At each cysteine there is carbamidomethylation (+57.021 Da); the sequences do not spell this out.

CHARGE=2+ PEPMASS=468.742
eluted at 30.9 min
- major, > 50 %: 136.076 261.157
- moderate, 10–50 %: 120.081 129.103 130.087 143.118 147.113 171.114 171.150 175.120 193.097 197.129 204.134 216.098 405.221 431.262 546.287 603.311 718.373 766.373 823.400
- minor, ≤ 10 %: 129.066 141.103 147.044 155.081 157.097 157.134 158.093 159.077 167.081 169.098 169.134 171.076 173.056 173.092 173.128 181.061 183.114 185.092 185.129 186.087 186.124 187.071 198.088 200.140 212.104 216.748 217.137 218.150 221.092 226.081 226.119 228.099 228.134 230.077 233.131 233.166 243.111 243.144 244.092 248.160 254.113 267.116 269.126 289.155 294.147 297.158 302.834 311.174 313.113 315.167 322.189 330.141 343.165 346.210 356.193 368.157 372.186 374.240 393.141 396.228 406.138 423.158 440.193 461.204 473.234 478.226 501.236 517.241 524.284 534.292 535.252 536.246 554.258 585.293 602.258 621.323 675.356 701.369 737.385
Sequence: LGYGDGLGGK
Certainty: secure
Mods: none
Formula: C41H65N11O14
Calculated monoisotopic mass: 935.4712 Da
Explained intensity: 52%
Observed mass: 935.469 Da
Residues whose order the peaks leave open: none
Explained peaks:
129.103  y1-H2O+
130.087  y1-NH3+
136.076  Imm-Y
143.118  a2+
147.113  y1+
171.114  b2+
173.056  internal-GD
186.124  y2-H2O+
193.097  internal-GY-CO
204.134  y2+
221.092  internal-GY
228.134  internal-GLG
230.077  internal-GDG
243.144  y3-H2O+
261.157  y3+
374.240  y4+
393.141  internal-GYGD
431.262  y5+
546.287  y6+
585.293  y7-H2O+
603.311  y7+
766.373  y8+
823.400  y9+
Probably mixed in: GASQNIIPSSTGAAK (3+), giving b2+ 129.066, b3+ 216.098, y2+ 218.150, y4+ 346.210, y6+ 534.292, y7+ 621.323, y8+ 718.373

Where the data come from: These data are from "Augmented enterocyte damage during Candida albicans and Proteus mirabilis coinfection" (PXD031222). The study covers Candida albicans and Proteus mirabilis HI4320. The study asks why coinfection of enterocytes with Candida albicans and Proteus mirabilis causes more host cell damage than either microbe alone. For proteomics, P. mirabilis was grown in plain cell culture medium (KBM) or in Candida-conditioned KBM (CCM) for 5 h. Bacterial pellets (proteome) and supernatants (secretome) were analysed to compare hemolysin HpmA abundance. Sample conditions: strain: HI4320; medium: KBM cell culture medium; treatment: none (unconditioned medium); time: 5 h. Digest: trypsin. Instrument: Q Exactive HF.